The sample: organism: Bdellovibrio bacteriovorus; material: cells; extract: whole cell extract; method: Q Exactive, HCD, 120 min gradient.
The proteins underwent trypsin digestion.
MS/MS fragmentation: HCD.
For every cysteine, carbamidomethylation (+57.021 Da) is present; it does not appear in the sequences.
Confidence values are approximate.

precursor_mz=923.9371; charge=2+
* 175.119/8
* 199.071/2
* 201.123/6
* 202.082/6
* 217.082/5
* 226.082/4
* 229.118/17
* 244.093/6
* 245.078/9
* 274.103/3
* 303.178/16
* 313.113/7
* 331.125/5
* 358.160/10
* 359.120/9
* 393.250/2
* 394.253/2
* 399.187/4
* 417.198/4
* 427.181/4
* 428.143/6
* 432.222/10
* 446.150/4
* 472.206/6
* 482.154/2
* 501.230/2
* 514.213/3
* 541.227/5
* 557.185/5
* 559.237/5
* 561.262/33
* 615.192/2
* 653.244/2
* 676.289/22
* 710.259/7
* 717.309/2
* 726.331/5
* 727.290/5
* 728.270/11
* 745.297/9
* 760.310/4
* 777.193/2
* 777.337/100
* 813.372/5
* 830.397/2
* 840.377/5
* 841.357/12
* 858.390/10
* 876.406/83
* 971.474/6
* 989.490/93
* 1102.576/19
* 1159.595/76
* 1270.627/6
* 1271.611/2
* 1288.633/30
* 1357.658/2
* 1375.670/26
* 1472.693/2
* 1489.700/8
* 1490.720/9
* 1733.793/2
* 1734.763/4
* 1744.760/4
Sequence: IDENSEGLLVTDEEQR
Estimated confidence: very high, 99%
Theoretical neutral mass: 1845.8592 Da
Order taken from the database: none
Annotation: 175.119 [y1+]; 303.178 [y2+]; 432.222 [y3+]; 561.262 [y4+]; 676.289 [y5+]; 777.337 [y6+]; 876.406 [y7+]; 989.490 [y8+]; 1102.576 [y9+]; 1159.595 [y10+]; 1288.633 [y11+]; 1375.670 [y12+]; 1489.700 [y13+]; 1733.793 [y15+]; 229.118 [b2+]; 358.160 [b3+]; 472.206 [b4+]; 559.237 [b5+]; 745.297 [b7+]; 858.390 [b8+]; 971.474 [b9+]; 760.310 [y6-NH3+]; 1270.627 [y11-H2O+]; 1271.611 [y11-NH3+]; 1357.658 [y12-H2O+]; 1472.693 [y13-NH3+]; 541.227 [b5-H2O+]; 727.290 [b7-H2O+]; 728.270 [b7-NH3+]; 840.377 [b8-H2O+]; 841.357 [b8-NH3+]; 201.123 [a2+]; 717.309 [a7+]; 199.071 [internal-SE-H2O]; 202.082 [internal-NS]; 217.082 [internal-SE]; 226.082 [internal-EN-H2O]; 244.093 [internal-EN]; 245.078 [internal-DE]; 274.103 [internal-SEG]; 313.113 [internal-ENS-H2O]; 331.125 [internal-ENS]; 359.120 [internal-DEN]; 446.150 [internal-DENS]